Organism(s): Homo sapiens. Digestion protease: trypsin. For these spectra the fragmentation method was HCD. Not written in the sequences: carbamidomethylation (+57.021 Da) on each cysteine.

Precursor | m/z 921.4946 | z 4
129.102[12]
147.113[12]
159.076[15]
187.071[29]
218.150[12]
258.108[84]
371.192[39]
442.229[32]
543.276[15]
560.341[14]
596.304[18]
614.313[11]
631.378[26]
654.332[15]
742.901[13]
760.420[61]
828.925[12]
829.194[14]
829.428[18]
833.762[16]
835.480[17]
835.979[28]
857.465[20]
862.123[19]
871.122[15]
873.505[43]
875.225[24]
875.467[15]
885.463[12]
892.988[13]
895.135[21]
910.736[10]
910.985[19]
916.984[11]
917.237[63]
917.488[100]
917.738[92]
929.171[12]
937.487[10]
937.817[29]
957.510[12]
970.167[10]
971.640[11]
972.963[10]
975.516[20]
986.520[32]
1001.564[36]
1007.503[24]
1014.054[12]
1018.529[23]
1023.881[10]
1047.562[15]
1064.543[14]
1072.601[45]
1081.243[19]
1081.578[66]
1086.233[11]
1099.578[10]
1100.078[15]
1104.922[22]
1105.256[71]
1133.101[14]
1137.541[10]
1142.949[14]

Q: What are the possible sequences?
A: DAALATALGDKKSLEGDLEDLKDQIAQLEASLAAAK
Probability: 99%
Other possibilities: none found

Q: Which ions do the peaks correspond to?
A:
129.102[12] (y1-H2O)
147.113[12] (y1)
159.076[15] (a2)
187.071[29] (b2)
218.150[12] (y2)
258.108[84] (b3)
371.192[39] (b4)
442.229[32] (b5)
543.276[15] (b6)
560.341[14] (y6)
596.304[18] (b7-H2O)
614.313[11] (b7)
631.378[26] (y7)
654.332[15] (?)
742.901[13] (b15++)
760.420[61] (y8)
828.925[12] (b17++)
829.194[14] (?)
829.428[18] (b17++ iso1)
833.762[16] (?)
835.480[17] (y16++)
835.979[28] (y16++ iso1)
857.465[20] (?)
862.123[19] (?)
871.122[15] (b25+++)
873.505[43] (y9)
875.225[24] (?)
875.467[15] (?)
885.463[12] (b18++)
892.988[13] (y17++)
895.135[21] (?)
910.736[10] (?)
910.985[19] (?)
916.984[11] (p-H2O++++)
917.237[63] (p-NH3++++)
917.488[100] (p-NH3++++ iso1)
917.738[92] (p-NH3++++ iso2)
929.171[12] (?)
937.487[10] (b27+++)
937.817[29] (b27+++ iso1)
957.510[12] (y18++)
970.167[10] (?)
971.640[11] (?)
972.963[10] (?)
975.516[20] (?)
986.520[32] (?)
1001.564[36] (y10)
1007.503[24] (b20++)
1014.054[12] (y19++)
1018.529[23] (?)
1023.881[10] (y29+++)
1047.562[15] (y30+++)
1064.543[14] (?)
1072.601[45] (y11)
1081.243[19] (y31+++)
1081.578[66] (y31+++ iso1)
1086.233[11] (?)
1099.578[10] (?)
1100.078[15] (y21++)
1104.922[22] (y32+++)
1105.256[71] (y32+++ iso1)
1133.101[14] (?)
1137.541[10] (?)
1142.949[14] (?)

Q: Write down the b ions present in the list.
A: b2, b3, b4, b5, b6, b7, b15, b17, b18, b20, b25 and b27.

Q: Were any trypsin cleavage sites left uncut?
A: 3 in total, after K11, K12 and K22.

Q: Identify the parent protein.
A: Lamin-B1 (LMNB1, P20700), residues 146 to 181.

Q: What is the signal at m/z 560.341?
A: m/z 560.341 is y6: the last 6 residues (SLAAAK), charge 1+.